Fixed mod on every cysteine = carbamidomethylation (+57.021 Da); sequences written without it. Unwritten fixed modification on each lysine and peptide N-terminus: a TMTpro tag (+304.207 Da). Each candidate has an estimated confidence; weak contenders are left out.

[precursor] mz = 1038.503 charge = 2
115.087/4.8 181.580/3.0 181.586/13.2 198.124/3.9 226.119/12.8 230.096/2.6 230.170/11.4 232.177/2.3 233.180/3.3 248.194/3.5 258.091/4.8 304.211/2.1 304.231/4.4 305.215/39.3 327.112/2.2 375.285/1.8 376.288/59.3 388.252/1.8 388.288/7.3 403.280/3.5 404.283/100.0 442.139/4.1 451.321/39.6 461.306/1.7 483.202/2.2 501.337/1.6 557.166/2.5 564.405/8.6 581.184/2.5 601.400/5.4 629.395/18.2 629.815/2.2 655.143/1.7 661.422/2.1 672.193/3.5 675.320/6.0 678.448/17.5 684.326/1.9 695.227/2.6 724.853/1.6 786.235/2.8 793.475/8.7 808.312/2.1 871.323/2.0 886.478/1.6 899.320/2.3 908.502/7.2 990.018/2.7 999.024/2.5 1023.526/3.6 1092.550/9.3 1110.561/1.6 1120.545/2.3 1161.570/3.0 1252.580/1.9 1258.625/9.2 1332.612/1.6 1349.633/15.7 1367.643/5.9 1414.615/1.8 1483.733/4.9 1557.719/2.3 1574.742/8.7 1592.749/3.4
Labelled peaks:
y1: 451.321
y2: 564.405
y3: 678.448
y4: 793.475
y5: 908.502
y6: 1023.526
b1: 404.283
b2: 501.337
b3: 629.395
b5: 886.478
y3-NH3: 661.422
y7-H3PO4: 1092.550
y8-H3PO4: 1252.580
y9-H3PO4: 1349.633
y9-H3PO4++: 675.320
y11-H3PO4: 1574.742
b10-H3PO4: 1414.615
a1: 376.288
a3: 601.400
internal PQ-CO: 198.124
internal PQ: 226.119
internal PC-CO: 230.096
internal PC: 258.091
internal PQPC: 483.202
internal PCS[+79.9663]DD: 655.143
whole tag: 305.215
Plausible peptides:
1. VPQPCS[+79.9663]DDDNIK (confidence 99%)
Modified residues: phosphorylation on S6; Monoisotopic mass: 2074.9892 Da; Intensity explained: 74%; Bond coverage: 10 of 11; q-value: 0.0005; Precursor neutral mass: 2074.991 Da; Stretches of unproven order: P4-C5

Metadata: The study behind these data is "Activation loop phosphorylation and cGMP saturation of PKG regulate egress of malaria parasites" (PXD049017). The sample material stems from Plasmodium falciparum 3D7. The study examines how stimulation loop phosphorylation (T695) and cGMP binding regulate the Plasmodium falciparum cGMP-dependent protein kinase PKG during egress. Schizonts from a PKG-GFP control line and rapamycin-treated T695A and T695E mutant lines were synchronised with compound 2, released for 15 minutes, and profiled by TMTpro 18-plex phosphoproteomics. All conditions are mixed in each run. Sample conditions: strain: 3D7; material: schizonts; treatment: compound 2 for 2 h then washout for 15 min; extract: phosphopeptides (SMOAC TiO2 and Fe-NTA), high pH reversed-phase fraction; tmt mix: PKG-GFP control, pkg T695A and pkg T695E lines (rapamycin treated), 3 biological x 2 technical replicates; fraction: 4. The protein sample was treated with trypsin for digestion. The mass spectrometer used was Orbitrap Eclipse, with HCD as the fragmentation method.